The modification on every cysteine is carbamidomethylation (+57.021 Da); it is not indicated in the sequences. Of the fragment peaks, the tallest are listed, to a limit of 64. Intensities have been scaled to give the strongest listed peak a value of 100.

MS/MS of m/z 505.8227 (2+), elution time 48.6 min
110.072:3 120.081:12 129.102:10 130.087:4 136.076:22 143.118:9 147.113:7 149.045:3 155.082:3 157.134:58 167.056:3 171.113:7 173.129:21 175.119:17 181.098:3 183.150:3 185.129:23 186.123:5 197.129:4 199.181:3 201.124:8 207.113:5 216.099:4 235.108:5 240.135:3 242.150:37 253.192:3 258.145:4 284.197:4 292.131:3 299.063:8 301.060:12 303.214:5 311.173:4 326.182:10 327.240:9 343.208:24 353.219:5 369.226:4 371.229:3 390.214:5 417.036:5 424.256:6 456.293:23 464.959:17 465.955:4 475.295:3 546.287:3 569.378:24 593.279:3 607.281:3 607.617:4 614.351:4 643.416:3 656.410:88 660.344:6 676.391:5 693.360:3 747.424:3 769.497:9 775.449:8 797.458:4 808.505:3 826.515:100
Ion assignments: 826.515 (y8); 656.410 (y6); 157.134 (a2); 242.150 (b3); 343.208 (y3); 569.378 (y5); 456.293 (y4); 185.129 (b2); 173.129 (int LS-CO); 175.119 (y1); 326.182 (y3-NH3); 143.118 (int IG-CO); 769.497 (y7); 201.124 (int LS); 171.113 (int IG); 424.256 (b5-H2O); 258.145 (int GLS); 284.197 (int IGL); 240.135 (int GLS-H2O); 371.229 (int IGLS); 808.505 (y8-H2O)
Assignment: AIGLSIIPAR
Certainty: near certain, 99%
Could also be: none
Modifications: none; Elemental formula: C46H83N13O12; Error: +2.4 ppm; Precursor neutral mass: 1009.631 Da; Order not fixed by the main ion series: A1-I2, P8-A9

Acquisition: Organism(s): Homo sapiens. The data were collected using HCD fragmentation.